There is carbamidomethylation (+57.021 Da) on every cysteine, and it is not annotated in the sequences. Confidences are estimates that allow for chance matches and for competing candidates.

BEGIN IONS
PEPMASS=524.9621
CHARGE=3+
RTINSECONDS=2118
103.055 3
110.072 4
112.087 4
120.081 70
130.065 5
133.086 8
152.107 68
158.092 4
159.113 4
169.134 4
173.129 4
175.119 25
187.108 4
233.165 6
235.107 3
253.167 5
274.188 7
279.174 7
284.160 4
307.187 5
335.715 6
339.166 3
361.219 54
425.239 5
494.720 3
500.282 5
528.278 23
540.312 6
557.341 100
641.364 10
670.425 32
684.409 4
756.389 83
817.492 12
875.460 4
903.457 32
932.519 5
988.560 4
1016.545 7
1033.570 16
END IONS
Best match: LREELDFLK(cr)SVR (confidence 0.99)
Modifications: crotonylation on K9
Monoisotopic mass: 1571.8671 Da
Precursor error: -1.7 ppm
Explained intensity: 77%
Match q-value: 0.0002
Protein: Transcription elongation factor GreA (greA, P0A6W7)
Position in protein: 14-25
Taxon: Escherichia coli
Precursor neutral mass: 1571.864 Da
Marked peaks: 112.087 [imm R-NH3], 120.081 [imm F], 158.092 [y1-NH3], 159.113 [SV-CO internal], 175.119 [y1], 187.108 [SV internal], 253.167 [b2-NH3], 274.188 [y2], 279.174 [y4^2+], 284.160 [K(cr)S internal], 335.715 [y5^2+], 361.219 [y3], 500.282 [a4], 528.278 [b4], 540.312 [y4-NH3], 557.341 [y4], 641.364 [b5], 670.425 [y5], 756.389 [b6], 817.492 [y6], 875.460 [a7], 903.457 [b7], 932.519 [y7], 1016.545 [b8]

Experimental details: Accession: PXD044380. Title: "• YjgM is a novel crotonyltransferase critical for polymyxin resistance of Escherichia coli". Taxonomy: Escherichia coli. Sample conditions: material: whole-cell protein; genotype: wild type; extract: crotonyl-lysine peptide enrichment. The sample was digested using trypsin. Measured on Q Exactive (HCD).